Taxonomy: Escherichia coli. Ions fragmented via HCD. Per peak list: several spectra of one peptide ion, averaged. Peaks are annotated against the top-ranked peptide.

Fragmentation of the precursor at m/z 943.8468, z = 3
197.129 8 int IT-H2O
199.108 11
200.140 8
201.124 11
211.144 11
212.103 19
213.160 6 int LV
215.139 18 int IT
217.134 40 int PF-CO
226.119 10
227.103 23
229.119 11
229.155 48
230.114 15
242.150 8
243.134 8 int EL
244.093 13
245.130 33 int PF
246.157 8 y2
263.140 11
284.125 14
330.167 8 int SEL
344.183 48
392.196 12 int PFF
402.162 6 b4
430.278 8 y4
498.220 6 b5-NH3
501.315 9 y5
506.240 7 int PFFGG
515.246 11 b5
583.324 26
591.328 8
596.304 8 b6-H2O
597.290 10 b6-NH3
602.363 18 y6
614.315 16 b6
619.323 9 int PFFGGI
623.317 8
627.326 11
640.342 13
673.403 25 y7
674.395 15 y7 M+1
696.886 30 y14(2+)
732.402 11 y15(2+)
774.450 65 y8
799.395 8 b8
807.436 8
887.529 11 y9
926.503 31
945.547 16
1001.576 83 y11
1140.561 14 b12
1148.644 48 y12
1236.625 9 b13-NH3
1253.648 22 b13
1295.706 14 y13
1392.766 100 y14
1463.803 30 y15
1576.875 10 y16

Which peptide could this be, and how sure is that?
  ANSELVGQGLGNIIAPFFGGITATAAIAR 99%

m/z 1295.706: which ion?
You are looking at y13 at m/z 1295.706, which corresponds to the last 13 residues (FFGGITATAAIAR), charge 1+.

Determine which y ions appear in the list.
y2, y4, y5, y6, y7, y8, y9, y11, y12, y13, y14, y15 and y16.